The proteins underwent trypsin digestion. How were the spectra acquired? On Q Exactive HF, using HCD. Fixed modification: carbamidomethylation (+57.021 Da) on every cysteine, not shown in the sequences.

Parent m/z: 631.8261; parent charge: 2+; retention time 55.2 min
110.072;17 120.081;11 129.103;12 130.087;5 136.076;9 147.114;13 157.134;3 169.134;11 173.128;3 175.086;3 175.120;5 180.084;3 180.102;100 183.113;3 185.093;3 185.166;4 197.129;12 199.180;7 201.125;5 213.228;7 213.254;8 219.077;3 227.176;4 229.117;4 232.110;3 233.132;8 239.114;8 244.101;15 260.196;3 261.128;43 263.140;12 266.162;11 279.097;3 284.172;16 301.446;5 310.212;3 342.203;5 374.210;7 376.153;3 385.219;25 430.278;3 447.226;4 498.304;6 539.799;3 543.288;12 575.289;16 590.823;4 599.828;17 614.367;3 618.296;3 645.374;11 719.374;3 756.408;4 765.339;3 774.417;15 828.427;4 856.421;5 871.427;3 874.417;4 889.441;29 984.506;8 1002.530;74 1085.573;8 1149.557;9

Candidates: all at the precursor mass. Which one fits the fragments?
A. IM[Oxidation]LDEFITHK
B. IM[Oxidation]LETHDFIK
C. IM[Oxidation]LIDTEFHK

Best fit: A
Matched fragment ions of the b and y series: 13 for A, 8 for B and 8 for C.

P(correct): 0.99
Annotated peaks: {"imm(H)": 110.072, "imm(F)": 120.081, "y1-H2O": 129.103, "y1-NH3": 130.087, "y1": 147.114, "b2-CH4SO": 197.129, "internal-LD-CO": 201.125, "internal-LD": 229.117, "a2": 233.132, "internal-TH": 239.114, "b2": 261.128, "y2-H2O": 266.162, "y2": 284.172, "b3-CH4SO": 310.212, "b3": 374.210, "internal-M[Oxidation]LD": 376.153, "y3": 385.219, "y4": 498.304, "y9-CH4SO²⁺": 543.288, "y9²⁺": 575.289, "precursor-CH4SO²⁺": 599.828, "y5": 645.374, "y6-H2O": 756.408, "b6": 765.339, "y6": 774.417, "y7-H2O": 871.427, "y7": 889.441, "y8-H2O": 984.506, "y8": 1002.530, "y9": 1149.557}